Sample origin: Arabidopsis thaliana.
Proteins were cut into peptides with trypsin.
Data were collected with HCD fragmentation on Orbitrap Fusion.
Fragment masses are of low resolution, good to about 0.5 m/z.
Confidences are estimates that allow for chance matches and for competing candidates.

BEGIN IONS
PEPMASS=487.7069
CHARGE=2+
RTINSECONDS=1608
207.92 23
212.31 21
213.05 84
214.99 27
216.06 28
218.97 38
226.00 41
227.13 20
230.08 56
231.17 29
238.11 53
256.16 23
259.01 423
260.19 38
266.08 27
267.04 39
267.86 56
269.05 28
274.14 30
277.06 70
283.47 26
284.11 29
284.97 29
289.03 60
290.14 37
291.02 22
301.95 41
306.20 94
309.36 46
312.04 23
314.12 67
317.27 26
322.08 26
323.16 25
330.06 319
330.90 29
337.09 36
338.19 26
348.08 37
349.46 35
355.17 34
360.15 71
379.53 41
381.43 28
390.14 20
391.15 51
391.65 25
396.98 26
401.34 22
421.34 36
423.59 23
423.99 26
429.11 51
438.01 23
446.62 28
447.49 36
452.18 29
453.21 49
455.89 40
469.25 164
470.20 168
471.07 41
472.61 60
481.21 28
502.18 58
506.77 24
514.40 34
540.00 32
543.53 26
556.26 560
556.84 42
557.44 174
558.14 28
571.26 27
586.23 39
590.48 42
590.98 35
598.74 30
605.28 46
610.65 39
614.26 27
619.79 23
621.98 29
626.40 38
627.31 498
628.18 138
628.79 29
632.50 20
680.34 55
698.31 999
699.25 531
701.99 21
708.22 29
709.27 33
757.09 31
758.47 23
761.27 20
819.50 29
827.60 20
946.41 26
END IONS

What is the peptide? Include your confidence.
EM[Oxidation]AASYMR (high)

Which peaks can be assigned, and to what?
306.20	y2
469.25	y3
556.26	y4
627.31	y5
698.31	y6
277.06	b2
348.08	b3
452.18	y3-NH3
680.34	y6-H2O
259.01	b2-H2O
330.06	b3-H2O
628.18	y5 M+1
699.25	y6 M+1

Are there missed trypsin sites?
No site was missed.

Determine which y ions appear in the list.
y2, y3, y4, y5 and y6.